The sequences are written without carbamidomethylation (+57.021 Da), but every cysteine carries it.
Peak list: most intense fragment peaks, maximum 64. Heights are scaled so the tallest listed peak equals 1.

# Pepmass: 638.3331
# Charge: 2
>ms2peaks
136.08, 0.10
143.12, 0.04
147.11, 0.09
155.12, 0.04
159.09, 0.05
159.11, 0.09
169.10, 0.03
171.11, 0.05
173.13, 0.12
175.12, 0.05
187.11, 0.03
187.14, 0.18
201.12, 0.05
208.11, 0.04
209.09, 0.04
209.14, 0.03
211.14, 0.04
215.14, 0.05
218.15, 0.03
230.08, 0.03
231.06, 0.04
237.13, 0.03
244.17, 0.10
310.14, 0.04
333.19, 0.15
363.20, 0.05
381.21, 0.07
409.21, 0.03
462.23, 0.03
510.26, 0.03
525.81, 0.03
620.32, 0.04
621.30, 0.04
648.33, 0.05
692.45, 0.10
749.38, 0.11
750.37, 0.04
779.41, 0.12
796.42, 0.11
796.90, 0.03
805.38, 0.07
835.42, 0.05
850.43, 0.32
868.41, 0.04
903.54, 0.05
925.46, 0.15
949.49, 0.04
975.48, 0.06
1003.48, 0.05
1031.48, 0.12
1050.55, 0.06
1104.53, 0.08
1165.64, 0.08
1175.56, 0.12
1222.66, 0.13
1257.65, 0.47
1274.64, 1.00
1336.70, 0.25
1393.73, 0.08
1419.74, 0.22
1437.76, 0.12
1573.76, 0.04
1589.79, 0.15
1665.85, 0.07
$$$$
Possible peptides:
#1 QPTVTTSVEWK 0.99
Modified residues: none
Error: +0.8 ppm
Matched intensity: 22%
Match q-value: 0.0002
From protein: MARVEL domain-containing protein (SMACR_07127, A0A8S8ZWL3)
Protein positions: 8-18
Measured neutral mass: 1274.652 Da
Residues the ladder does not order: Q1-P2, S7-V8
Labelled peaks: 147.11 = y1; 159.09 = imm. W; 208.11 = b2-H2O; 209.09 = b2-NH3; 310.14 = b3-NH3; 333.19 = y2; 409.21 = b4-NH3; 462.23 = y3; 510.26 = b5-NH3; 648.33 = y5; 749.38 = y6; 796.42 = b8-H2O; 850.43 = y7; 925.46 = b9-H2O; 949.49 = y8; 1050.55 = y9

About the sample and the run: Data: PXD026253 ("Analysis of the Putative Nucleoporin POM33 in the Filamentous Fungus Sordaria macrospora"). Biological source: Sordaria macrospora. Recorded for this sample: material: mycelium; medium: biomalt maize medium (BMM), liquid; time: 3 days growth; extract: anti-TagRFP-T pulldown, in-gel tryptic digest. Digested with trypsin. Spectra from Q Exactive HF. The software merged each recognised isotope cluster into one peak at charge 1.